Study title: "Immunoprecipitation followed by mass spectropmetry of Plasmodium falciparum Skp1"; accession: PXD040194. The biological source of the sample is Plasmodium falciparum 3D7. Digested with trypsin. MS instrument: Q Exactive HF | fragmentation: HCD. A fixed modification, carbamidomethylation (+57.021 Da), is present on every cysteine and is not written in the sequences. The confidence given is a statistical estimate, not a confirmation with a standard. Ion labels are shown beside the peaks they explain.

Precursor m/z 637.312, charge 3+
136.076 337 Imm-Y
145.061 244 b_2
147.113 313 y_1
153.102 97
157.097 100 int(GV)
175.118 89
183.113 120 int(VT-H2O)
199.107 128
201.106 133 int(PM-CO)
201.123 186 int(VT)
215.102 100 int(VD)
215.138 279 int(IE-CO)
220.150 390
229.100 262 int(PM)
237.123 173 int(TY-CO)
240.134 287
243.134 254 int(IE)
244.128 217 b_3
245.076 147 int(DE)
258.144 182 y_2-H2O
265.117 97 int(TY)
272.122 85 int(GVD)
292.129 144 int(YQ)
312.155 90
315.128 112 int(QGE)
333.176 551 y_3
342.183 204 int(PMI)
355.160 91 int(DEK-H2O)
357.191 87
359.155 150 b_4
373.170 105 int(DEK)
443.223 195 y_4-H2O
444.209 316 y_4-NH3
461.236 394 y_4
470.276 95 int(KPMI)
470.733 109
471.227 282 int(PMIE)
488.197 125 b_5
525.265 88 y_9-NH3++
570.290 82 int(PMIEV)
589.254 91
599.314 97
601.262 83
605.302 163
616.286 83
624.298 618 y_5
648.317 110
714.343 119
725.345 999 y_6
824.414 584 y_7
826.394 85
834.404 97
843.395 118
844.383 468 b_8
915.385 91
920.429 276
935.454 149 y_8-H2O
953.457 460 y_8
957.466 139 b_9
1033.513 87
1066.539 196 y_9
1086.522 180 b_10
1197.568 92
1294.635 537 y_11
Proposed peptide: SGVDEKPMIEVTYQGEK
Chance of being right: 0.99
Next best: n/a
Calculated mass: 1908.9139 Da; Intensity explained: 79%; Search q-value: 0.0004; Taxon: Plasmodium falciparum; Neutral mass: 1908.914 Da; Order not shown by the fragments: S1-G2, P7-M8, G15-E16